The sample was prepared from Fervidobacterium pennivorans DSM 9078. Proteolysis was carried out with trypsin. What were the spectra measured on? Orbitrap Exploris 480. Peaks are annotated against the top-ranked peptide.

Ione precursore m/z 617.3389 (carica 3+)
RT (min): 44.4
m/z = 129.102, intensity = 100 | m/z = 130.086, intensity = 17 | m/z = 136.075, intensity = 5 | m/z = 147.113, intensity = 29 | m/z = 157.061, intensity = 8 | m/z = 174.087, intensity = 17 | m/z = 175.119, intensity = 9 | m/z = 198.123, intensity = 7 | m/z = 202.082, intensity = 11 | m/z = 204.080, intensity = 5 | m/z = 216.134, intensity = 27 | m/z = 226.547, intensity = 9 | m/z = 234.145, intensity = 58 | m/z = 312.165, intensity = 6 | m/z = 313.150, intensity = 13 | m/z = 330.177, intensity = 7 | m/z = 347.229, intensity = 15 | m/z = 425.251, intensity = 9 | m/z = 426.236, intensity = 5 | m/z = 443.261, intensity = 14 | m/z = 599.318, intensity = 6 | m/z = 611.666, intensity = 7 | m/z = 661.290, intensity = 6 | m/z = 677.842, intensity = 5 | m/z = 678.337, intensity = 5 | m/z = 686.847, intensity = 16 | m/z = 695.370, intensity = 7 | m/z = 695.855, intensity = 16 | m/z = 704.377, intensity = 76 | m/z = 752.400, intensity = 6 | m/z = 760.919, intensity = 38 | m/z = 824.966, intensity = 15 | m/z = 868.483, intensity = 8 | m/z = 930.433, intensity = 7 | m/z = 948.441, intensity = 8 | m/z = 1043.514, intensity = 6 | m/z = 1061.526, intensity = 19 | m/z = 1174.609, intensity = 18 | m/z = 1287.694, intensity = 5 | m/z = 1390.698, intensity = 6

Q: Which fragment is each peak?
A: 147.113 is y1, 234.145 is y2, 347.229 is y3, 704.377 is y12^2, 760.919 is y13^2, 824.966 is y14^2, 868.483 is y15^2, 202.082 is b2, 330.177 is b3, 443.261 is b4, 1390.698 is b12, 695.855 is b12^2, 752.400 is b13^2, 129.102 is y1-H2O, 130.086 is y1-NH3, 216.134 is y2-H2O, 695.370 is y12-H2O^2, 312.165 is b3-H2O, 313.150 is b3-NH3, 425.251 is b4-H2O, 426.236 is b4-NH3, 686.847 is b12-H2O^2, 174.087 is a2, 611.666 is precursor-NH3^3, 661.290 is int PYRED, 136.075 is imm(Y)

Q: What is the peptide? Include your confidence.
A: {"NSKLPYREDVSTIISK": "very strong, 99%"}